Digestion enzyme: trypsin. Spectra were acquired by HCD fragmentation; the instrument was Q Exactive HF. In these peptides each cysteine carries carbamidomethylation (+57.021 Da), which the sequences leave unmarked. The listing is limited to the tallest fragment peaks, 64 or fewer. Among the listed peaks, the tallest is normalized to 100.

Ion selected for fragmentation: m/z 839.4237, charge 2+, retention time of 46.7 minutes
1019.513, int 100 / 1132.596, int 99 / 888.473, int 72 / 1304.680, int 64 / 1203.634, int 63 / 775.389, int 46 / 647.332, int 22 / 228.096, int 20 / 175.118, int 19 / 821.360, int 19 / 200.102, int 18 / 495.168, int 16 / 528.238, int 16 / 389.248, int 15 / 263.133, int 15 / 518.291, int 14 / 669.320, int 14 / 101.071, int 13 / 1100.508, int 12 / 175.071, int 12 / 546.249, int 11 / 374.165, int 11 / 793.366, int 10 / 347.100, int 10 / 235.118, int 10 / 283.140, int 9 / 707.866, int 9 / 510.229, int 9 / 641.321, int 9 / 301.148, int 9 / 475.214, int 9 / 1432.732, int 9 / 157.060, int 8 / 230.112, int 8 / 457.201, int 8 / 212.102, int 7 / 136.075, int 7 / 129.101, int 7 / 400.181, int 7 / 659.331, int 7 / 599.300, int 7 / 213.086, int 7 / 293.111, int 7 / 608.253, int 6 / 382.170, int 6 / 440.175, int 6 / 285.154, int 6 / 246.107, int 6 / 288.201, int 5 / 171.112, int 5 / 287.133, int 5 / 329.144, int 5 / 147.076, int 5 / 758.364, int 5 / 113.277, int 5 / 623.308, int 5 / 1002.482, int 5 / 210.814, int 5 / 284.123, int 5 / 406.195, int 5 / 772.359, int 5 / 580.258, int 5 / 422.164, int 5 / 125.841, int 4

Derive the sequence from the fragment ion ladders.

Precursor at m/z 839.4237 and 2+, hence neutral mass 1676.833 Da.

The y series goes from the C-terminus, and its starting value is water plus a proton (19.018):
y1 175.118: +156.100 = R
y2 288.201: +113.083 = L/I
y3 389.248: +101.047 = T
y4 518.291: +129.043 = E
y5 647.332: +129.041 = E
y6 775.389: +128.057 = Q
y7 888.473: +113.084 = L/I
y8 1019.513: +131.040 = M
y9 1132.596: +113.083 = L/I
y10 1203.634: +71.038 = A
y11 1304.680: +101.046 = T
y12 1432.732: +128.052 = Q
Delta (MH+ - last y): 245.11 = a stretch of undetermined residues

The b ions, taken from the N-terminus, build up from a proton (1.007):
b2 175.071: +174.064 = possibly S + S
b3 246.107: +71.036 = A
b4 374.165: +128.058 = Q
b5 475.214: +101.049 = T
b6 546.249: +71.035 = A
b7 659.331: +113.082 = L/I

From these steps alone: [174.064 Da]AQTALMLQEETLR. Each L may be isoleucine.

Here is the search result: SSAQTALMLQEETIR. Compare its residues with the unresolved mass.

The gap of 174.064 is SS, calculated 174.064.
Total: 1676.840 Da calculated, 1676.833 Da from the precursor.

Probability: 99%
Fragment matches: 101.07 (imm. Q), 147.08 (a2+), 157.06 (b2-H2O+), 175.07 (b2+), 175.12 (y1+), 200.10 (internal AQ), 212.10 (internal QT-H2O), 228.10 (b3-H2O+), 230.11 (internal QT), 246.11 (b3+), 283.14 (internal AQT-H2O), 287.13 (internal SAQ), 288.20 (y2+), 301.15 (internal AQT), 374.17 (b4+), 389.25 (y3+), 457.20 (b5-H2O+), 475.21 (b5+), 518.29 (y4+), 528.24 (b6-H2O+), 546.25 (b6+), 641.32 (b7-H2O+), 647.33 (y5+), 659.33 (b7+), 707.87 (y12-H2O++), 758.36 (y6-NH3+), 772.36 (b8-H2O+), 775.39 (y6+), 888.47 (y7+), 1002.48 (y8-NH3+), 1019.51 (y8+), 1132.60 (y9+), 1203.63 (y10+), 1304.68 (y11+), 1432.73 (y12+)